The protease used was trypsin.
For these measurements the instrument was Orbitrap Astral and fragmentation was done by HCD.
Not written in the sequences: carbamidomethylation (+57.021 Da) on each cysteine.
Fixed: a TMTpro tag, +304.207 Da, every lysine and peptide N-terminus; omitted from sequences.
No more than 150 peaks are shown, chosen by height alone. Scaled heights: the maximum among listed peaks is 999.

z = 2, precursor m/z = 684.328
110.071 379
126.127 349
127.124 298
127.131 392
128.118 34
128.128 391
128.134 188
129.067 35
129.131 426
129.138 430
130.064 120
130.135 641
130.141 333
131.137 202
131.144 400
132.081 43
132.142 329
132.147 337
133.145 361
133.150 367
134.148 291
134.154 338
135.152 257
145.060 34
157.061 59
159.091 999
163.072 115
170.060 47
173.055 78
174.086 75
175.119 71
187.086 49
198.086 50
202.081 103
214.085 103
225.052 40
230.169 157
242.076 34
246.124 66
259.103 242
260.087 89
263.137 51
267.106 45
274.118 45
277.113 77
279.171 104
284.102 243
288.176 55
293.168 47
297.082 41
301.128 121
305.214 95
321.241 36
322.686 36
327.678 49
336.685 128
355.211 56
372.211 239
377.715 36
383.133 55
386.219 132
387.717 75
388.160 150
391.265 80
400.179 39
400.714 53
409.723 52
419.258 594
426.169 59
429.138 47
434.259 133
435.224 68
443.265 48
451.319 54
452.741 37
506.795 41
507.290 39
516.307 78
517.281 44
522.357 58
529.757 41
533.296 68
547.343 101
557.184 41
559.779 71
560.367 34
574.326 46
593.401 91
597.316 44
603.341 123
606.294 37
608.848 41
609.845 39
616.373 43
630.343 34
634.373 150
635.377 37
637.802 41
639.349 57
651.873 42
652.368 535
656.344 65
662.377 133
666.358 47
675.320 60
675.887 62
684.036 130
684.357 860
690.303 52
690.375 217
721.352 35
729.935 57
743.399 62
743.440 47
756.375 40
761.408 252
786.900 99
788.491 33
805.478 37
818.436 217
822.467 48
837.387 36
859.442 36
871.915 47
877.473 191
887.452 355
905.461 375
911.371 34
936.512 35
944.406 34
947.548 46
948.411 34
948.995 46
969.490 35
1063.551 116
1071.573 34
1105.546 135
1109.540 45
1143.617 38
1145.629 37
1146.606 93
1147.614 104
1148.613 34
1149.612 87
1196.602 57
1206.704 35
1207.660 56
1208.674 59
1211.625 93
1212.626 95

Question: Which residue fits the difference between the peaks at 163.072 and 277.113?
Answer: Gap 114.041: asparagine (N), residue mass 114.043.

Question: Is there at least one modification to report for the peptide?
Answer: None to report.

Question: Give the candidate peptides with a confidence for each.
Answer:
  NPSSAGSWNSG [99%]

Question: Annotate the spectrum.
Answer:
| m/z | ion |
|---|---|
| 126.127 | reporter ion |
| 127.124 | reporter ion |
| 127.131 | reporter ion |
| 128.128 | reporter ion |
| 128.134 | reporter ion |
| 129.131 | reporter ion |
| 129.138 | reporter ion |
| 130.135 | reporter ion |
| 130.141 | reporter ion |
| 131.137 | reporter ion |
| 131.144 | reporter ion |
| 132.142 | reporter ion |
| 132.147 | reporter ion |
| 133.145 | reporter ion |
| 133.150 | reporter ion |
| 134.148 | reporter ion |
| 134.154 | reporter ion |
| 135.152 | reporter ion |
| 145.060 | y2-H2O |
| 159.091 | imm W |
| 163.072 | y2 |
| 259.103 | y3-H2O |
| 260.087 | y3-NH3 |
| 277.113 | y3 |
| 305.214 | tag ion |
| 388.160 | int(SWN) |
| 391.265 | a1 |
| 419.258 | b1 |
| 516.307 | b2 |
| 603.341 | b3 |
| 662.377 | a4 |
| 675.320 | precursor-H2O^2 |
| 690.375 | b4 |
| 743.399 | b5-H2O |
| 761.408 | b5 |
| 818.436 | b6 |
| 877.473 | a7 |
| 887.452 | b7-H2O |
| 905.461 | b7 |

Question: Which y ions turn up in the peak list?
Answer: y2 and y3.

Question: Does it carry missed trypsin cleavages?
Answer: It has none.

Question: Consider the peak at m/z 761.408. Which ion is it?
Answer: Ion b5 is the peak at m/z 761.408: the first 5 residues (NPSSA), charge 1+.